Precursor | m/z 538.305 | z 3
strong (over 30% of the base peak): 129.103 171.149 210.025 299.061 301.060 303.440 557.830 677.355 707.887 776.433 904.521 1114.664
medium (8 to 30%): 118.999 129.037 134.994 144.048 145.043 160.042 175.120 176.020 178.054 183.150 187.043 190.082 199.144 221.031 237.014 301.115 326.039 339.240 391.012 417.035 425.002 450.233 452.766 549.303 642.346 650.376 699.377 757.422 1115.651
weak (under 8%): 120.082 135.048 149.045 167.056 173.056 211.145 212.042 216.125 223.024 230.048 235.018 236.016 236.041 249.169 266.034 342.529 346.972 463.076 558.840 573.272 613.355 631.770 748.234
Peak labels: a2+ (171.149) | internal DG (173.056) | y1+ (175.120) | internal PL-CO (183.150) | b2+ (199.144) | internal PL (211.145) | internal DGQ (301.115) | internal PLK (339.240) | y4+ (450.233) | y8++ (452.766) | y5+ (549.303) | y10++ (557.830) | y11-NH3++ (613.355) | y12++ (650.376) | y6+ (677.355) | y13-NH3++ (699.377) | y13++ (707.887) | y14++ (757.422) | y7+ (776.433) | y8+ (904.521) | y10+ (1114.664)
Candidates, best first:
1. VVDGQPLKVQVSTSR (99%)
Molecular formula: C69H121N21O23 | Explained intensity: 48% | Cleavages seen: 10 of 14 | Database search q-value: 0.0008 | From protein: RNA-binding protein lark (Dvir\GJ26000, A0A0Q9WRU6) | Protein positions: 143-157 | Taxon: Drosophila virilis | Order taken from the database: G4-Q5, P6-L7, S12-S14

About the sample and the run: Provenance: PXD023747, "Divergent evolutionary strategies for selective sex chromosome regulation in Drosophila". This one is from Drosophila virilis. The study asks how the dosage compensation complex selects X-chromosome binding sites in Drosophila virilis compared with D. melanogaster. FLAG-tagged virilis MSL2 was affinity-purified and its interacting proteins identified by label-free mass spectrometry against FLAG-only control pull-downs, with 4 biological replicates each. Protease used: trypsin. Fragment spectra were generated by HCD and measured on Q Exactive HF.